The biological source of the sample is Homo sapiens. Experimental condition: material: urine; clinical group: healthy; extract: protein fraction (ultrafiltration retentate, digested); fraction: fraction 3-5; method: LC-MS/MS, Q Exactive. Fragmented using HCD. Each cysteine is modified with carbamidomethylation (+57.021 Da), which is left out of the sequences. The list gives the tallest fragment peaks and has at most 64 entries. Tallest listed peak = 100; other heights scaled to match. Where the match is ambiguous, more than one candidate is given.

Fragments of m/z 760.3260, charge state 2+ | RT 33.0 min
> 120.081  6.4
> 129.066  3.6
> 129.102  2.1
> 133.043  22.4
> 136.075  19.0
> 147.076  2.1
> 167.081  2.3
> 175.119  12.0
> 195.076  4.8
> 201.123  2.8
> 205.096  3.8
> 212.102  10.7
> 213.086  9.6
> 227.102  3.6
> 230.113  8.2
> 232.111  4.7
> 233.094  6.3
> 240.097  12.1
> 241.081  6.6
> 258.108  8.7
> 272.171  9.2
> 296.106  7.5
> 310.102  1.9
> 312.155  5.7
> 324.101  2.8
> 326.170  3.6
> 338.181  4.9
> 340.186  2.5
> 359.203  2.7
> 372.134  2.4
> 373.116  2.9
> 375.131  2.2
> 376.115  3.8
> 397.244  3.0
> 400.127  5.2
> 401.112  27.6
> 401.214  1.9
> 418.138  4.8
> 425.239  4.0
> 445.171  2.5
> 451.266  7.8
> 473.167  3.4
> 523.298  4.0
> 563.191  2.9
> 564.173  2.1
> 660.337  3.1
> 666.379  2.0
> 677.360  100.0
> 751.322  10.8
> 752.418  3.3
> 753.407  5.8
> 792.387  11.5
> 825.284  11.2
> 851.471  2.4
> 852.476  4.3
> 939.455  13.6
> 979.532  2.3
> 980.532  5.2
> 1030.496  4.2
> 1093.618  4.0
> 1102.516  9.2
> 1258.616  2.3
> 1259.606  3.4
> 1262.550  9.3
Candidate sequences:
1) QECYFDPELYR (90%)
Mods: only the fixed ones
Error: -4.9 ppm
From protein: Laminin subunit gamma-1 (LAMC1, P11047)
Labelled peaks: 120.081 (imm F), 133.043 (imm C(cam)), 136.075 (imm Y), 175.119 (y1), 213.086 (DP internal), 227.102 (PE internal), 230.113 (a2), 240.097 (b2-H2O), 241.081 (b2-NH3), 258.108 (b2), 296.106 (CY-CO internal), 324.101 (CY internal), 338.181 (y2), 340.186 (PEL internal), 400.127 (b3-H2O), 401.112 (b3-NH3), 418.138 (b3), 451.266 (y3), 563.191 (b4-H2O), 564.173 (b4-NH3), 660.337 (y5-NH3), 677.360 (y5), 751.322 (precursor-H2O^2), 792.387 (y6), 825.284 (b6-H2O), 939.455 (y7), 1102.516 (y8), 1262.550 (y9)
Looks chimeric with: LPDVLQVSAAPPGPR, charge 2, m/z 758.93; its peaks: 272.171 (y2), 326.170 (b3), 425.239 (b4), 523.298 (y5), 666.379 (b6), 851.471 (y9), 852.476 (b8), 979.532 (y10)